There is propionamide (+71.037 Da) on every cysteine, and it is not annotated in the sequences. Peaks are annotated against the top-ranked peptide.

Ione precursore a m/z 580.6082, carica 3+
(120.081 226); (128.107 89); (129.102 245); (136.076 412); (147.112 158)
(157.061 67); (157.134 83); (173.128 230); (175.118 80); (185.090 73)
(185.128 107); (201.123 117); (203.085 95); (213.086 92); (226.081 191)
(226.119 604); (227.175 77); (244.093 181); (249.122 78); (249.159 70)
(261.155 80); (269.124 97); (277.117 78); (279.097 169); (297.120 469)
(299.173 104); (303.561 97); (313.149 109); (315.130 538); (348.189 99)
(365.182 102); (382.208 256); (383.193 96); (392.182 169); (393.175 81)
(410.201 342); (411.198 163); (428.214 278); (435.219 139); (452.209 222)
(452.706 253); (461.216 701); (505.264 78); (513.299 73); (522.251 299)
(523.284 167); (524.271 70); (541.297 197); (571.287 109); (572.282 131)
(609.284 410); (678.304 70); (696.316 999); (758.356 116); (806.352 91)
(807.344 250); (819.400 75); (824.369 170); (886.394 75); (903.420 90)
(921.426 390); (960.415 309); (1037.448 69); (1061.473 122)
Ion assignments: 147.112 (y1 +K); 261.155 (y2 +N); 348.189 (y3 +S); 435.219 (y4 +S); 522.251 (y5 +S); 609.284 (y6 +S); 696.316 (y7 +S); 824.369 (y8 +Q); 921.426 (y9 +P); 461.216 (y9(2+)); 244.093 (b2 +EN); 315.130 (b3 +A); 428.214 (b4 +L); 541.297 (b5 +L); 129.102 (y1-H2O); 678.304 (y7-H2O); 807.344 (y8-NH3); 903.420 (y9-H2O); 452.209 (y9-H2O(2+)); 452.706 (y9-NH3(2+)); 226.081 (b2-H2O); 297.120 (b3-H2O); 410.201 (b4-H2O); 523.284 (b5-H2O); 524.271 (b5-NH3); 513.299 (a5); 157.134 (int AL-CO); 185.090 (int DP-CO); 185.128 (int AL); 213.086 (int DP); 226.119 (int PQ); 227.175 (int LL); 279.097 (int YD); 299.173 (int NAL); 313.149 (int PQS); 392.182 (int LYD); 505.264 (int LLYD); 136.076 (Y immonium)
Match: ENALLYDPQSSSSSNK - 99%
Modified residues: none; Error: +1.0 ppm; Share of listed intensity explained: 75%; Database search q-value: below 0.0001; Protein match: Aminopeptidase N (ANPEP, P79098)

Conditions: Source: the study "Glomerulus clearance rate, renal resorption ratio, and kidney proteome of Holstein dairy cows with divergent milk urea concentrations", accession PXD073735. The biological material was derived from Bos taurus. Sample conditions: strain: German Holstein; material: kidney cortex and medulla; medium: total mixed ration, 15% crude protein. Digestion: trypsin. MS/MS acquired on Q Exactive HF.